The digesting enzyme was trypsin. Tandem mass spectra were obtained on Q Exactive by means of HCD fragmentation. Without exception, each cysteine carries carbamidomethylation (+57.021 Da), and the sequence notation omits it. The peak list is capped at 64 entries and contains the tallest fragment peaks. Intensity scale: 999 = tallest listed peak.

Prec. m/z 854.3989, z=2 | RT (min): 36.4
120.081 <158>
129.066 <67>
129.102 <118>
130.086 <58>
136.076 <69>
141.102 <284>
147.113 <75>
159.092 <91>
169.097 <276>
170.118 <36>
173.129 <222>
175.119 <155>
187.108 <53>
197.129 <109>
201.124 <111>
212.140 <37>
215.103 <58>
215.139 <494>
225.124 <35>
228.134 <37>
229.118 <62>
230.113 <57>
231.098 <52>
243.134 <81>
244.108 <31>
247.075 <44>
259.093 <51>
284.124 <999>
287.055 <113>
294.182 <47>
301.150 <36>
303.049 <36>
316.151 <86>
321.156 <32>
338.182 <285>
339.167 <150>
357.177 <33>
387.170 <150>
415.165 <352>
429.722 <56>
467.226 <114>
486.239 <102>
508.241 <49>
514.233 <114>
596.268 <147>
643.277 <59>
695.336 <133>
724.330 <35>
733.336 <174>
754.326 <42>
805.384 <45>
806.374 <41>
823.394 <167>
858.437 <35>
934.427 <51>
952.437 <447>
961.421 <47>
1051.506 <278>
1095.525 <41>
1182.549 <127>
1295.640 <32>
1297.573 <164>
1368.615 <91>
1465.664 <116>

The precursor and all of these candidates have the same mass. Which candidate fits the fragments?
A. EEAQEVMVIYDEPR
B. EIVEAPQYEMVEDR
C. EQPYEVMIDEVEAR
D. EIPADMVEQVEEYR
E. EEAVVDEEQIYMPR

Choice D, EIPADMVEQVEEYR. How many b and y ions match? 2 for A, 4 for B, 1 for C, 14 for D and 2 for E.

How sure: 99%
What each peak is: y1 = 175.119; y2 = 338.182; y3 = 467.226; y4 = 596.268; y5 = 695.336; y6 = 823.394; y7 = 952.437; y8 = 1051.506; y9 = 1182.549; y10 = 1297.573; y11 = 1368.615; y12 = 1465.664; y12^2 = 733.336; b2 = 243.134; y2-17 = 321.156; y6-18 = 805.384; y6-17 = 806.374; y7-18 = 934.427; y12-18^2 = 724.330; b2-18 = 225.124; b5-18 = 508.241; a2 = 215.139; internal PA-28 = 141.102; internal PA = 169.097; internal VE-28 = 201.124; internal QV = 228.134; internal VE = 229.118; internal EE-28 = 231.098; internal DM = 247.075; internal EE = 259.093; internal PAD = 284.124; internal VEQ-18 = 339.167; internal VEQ = 357.177; internal PADM = 415.165; internal PADMV = 514.233; internal PADMVE = 643.277; immonium Y = 136.076